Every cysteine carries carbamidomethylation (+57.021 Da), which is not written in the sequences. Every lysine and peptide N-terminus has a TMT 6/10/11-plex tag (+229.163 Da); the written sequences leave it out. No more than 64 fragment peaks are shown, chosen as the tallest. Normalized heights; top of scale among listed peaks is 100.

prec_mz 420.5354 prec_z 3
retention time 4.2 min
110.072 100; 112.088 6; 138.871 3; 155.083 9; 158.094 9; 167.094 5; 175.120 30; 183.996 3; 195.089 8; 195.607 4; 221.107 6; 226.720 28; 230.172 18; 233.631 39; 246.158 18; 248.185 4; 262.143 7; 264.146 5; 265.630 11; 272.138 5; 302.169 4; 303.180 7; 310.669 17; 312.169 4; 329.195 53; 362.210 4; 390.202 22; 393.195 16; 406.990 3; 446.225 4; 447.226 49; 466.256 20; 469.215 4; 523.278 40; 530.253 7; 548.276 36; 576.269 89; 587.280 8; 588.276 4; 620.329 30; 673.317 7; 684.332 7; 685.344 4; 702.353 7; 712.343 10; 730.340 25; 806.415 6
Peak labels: 175.120 is y1; 246.158 is y2; 393.195 is y3; 530.253 is y4; 265.630 is y4 2+; 587.280 is y5; 684.332 is y6; 390.202 is b1; 447.226 is b2; 576.269 is b3; 673.317 is b4; 730.340 is b5; 158.094 is y1-NH3; 329.195 is y3-CH4SO; 466.256 is y4-CH4SO; 233.631 is y4-CH4SO 2+; 523.278 is y5-CH4SO; 620.329 is y6-CH4SO; 712.343 is b5-H2O; 362.210 is a1; 548.276 is a3; 702.353 is a5; 155.083 is int. PG; 167.094 is int. GH-CO; 195.089 is int. GH; 110.072 is imm. H; 112.088 is imm. R-NH3; 230.172 is cleaved tag; 588.276 is y5 13C; 685.344 is y6 13C
Candidates, best first:
* CGEPGHM(+15.99)AR (almost certain)
Mods: oxidation on M7; Precursor mass error: +7.5 ppm; Intensity explained: 86%; Cleavages seen: 8 of 8; Precursor neutral mass: 1258.584 Da; Order not shown by the fragments: none

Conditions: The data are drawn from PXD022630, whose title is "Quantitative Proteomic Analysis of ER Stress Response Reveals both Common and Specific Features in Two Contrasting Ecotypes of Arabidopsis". Sample: Arabidopsis thaliana. Conditions of this sample: material: whole seedlings. The protease here was trypsin. The spectra come from Q Exactive, and fragmentation was by HCD.